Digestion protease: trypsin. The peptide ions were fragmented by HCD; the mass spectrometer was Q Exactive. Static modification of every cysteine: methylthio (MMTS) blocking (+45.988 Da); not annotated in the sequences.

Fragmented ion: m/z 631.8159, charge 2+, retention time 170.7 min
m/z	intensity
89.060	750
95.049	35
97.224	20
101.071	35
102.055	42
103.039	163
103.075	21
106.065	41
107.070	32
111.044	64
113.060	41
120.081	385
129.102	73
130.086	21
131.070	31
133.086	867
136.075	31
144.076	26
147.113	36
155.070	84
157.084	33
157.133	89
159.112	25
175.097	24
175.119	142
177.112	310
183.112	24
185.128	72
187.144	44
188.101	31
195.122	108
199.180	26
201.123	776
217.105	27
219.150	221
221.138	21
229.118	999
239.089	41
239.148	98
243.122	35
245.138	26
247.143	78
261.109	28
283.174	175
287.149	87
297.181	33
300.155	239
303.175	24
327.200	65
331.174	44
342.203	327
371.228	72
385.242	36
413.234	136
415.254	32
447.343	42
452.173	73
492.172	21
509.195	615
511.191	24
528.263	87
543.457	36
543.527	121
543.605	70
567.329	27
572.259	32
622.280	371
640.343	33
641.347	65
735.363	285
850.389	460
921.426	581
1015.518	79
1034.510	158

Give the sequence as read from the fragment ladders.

The uncharged mass of the precursor at m/z 631.8159 (2+) is 1261.617 Da.

y ions read from the C-terminal end; the starting point is water plus a proton (19.018):
y1 175.119: +156.101 = R
y2 303.175: +128.056 = Q
y3 452.173: +148.998 = C(+45.99)
y4 509.195: +57.022 = G
y5 622.280: +113.085 = L/I
y6 735.363: +113.083 = L/I
y7 850.389: +115.026 = D
y8 921.426: +71.037 = A
y9 1034.510: +113.084 = L/I
Beyond the last y ion, up to the whole peptide (MH+): 228.11 = possibly D + L/I, or E + V

b series, N-terminal residue first, counted from a proton (1.007):
b2 229.118: +228.111 = possibly D + L/I, or E + V, or M + P
b3 342.203: +113.085 = L/I
b4 413.234: +71.031 = A
b5 528.263: +115.029 = D
b6 641.347: +113.084 = L/I

So far the sequence reads (228.111 Da)LADLLGCQR, with masses in place of the unread parts. Any L could be I.

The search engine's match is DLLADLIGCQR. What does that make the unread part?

The gap of 228.111 is DL, calculated 228.111.
The whole peptide comes to 1261.616 Da, against 1261.617 measured.

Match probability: 99%
Identified fragments:
175.119 y1
303.175 y2
452.173 y3
509.195 y4
622.280 y5
735.363 y6
850.389 y7
921.426 y8
1034.510 y9
229.118 b2
342.203 b3
413.234 b4
528.263 b5
641.347 b6
492.172 y4-NH3
201.123 a2
385.242 a4
157.133 internal LA-CO
185.128 internal LA
300.155 internal LAD
101.071 imm Q